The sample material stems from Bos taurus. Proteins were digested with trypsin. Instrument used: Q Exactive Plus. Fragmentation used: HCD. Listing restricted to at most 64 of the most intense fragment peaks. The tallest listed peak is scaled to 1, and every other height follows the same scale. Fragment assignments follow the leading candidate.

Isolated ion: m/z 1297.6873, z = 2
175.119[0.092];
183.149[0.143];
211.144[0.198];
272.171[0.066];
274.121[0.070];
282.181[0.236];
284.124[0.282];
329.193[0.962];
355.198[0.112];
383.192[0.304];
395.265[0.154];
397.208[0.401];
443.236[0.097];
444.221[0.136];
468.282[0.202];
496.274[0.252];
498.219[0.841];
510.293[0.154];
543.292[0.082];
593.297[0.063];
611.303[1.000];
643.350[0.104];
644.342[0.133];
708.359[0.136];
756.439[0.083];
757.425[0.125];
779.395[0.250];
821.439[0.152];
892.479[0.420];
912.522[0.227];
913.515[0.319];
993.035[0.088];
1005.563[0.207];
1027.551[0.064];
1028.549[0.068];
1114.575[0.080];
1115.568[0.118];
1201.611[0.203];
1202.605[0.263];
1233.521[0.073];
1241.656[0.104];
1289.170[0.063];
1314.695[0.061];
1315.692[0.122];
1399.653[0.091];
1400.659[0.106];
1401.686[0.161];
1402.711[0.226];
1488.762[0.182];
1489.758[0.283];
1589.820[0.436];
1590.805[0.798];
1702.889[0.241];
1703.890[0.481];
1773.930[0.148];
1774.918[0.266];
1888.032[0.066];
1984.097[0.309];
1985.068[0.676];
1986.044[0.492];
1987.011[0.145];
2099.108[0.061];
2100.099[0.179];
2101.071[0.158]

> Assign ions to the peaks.
  175.119 y1
  272.171 y2
  329.193 y3
  443.236 y4
  643.350 y6
  756.439 y7
  912.522 y9
  1027.551 y10
  1114.575 y11
  1201.611 y12
  1314.695 y13
  1488.762 y15
  1589.820 y16
  1702.889 y17
  1773.930 y18
  1984.097 y20
  2099.108 y21
  211.144 b2
  282.181 b3
  397.208 b4
  496.274 b5
  611.303 b6
  708.359 b7
  821.439 b8
  892.479 b9
  1005.563 b10
  593.297 b6-H2O
  183.149 a2
  468.282 a5
  1289.170 precursor-NH3^2
  284.124 int(PAD)
  383.192 int(PADV)
  395.265 int(PLAI)
  498.219 int(PADVD)
  1028.549 y10 M+1
  1202.605 y12 M+1
  1489.758 y15 M+1
  1703.890 y17 M+1
  1774.918 y18 M+1

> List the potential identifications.
IPADVDPLAITSSLSSDGVLTVNGPR
Probability: 99%

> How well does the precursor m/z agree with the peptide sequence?
Compared with the calculated m/z (1297.6872), the error amounts to +0.1 ppm.

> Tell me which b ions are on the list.
b2, b3, b4, b5, b6, b7, b8, b9 and b10.

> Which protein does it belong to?
Alpha-crystallin B chain (CRYAB, P02510), residues 124 to 149.

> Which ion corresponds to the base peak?
At m/z 611.303 the ion is b6, which denotes the first 6 residues (IPADVD), charge 1+.